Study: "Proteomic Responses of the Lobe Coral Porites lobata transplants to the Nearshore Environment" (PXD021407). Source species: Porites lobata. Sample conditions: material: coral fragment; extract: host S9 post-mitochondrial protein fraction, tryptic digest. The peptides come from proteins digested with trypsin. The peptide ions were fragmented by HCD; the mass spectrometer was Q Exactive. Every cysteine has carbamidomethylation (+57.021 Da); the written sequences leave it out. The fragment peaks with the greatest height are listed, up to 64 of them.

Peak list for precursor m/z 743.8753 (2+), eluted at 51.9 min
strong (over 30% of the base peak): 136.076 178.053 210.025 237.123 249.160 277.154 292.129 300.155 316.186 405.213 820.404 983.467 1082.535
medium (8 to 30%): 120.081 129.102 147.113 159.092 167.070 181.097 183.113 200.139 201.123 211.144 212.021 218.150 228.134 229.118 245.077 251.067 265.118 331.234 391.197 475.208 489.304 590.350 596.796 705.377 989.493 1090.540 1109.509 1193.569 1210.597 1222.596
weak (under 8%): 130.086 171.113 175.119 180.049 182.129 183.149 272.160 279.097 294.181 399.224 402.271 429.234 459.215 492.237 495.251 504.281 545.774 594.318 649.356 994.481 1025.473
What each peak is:
* 147.11 = y1+
* 218.15 = y2+
* 331.23 = y3+
* 402.27 = y4+
* 489.30 = y5+
* 590.35 = y6+
* 705.38 = y7+
* 820.40 = y8+
* 983.47 = y9+
* 492.24 = y9++
* 1082.54 = y10+
* 1210.60 = y11+
* 277.15 = b2+
* 405.21 = b3+
* 504.28 = b4+
* 129.10 = y1-H2O+
* 130.09 = y1-NH3+
* 200.14 = y2-H2O+
* 201.12 = y2-NH3+
* 1193.57 = y11-NH3+
* 596.80 = y11-H2O++
* 249.16 = a2+
* 228.13 = QV internal
* 272.16 = SAL internal
* 279.10 = YD internal
* 292.13 = YQ internal
* 391.20 = YQV internal
* 136.08 = imm. Y
Candidates, best first:
1. LYQVYDDTSALAK 0.99
PTMs: none | Elemental formula: C67H103N15O23 | Theoretical neutral mass: 1485.7351 Da | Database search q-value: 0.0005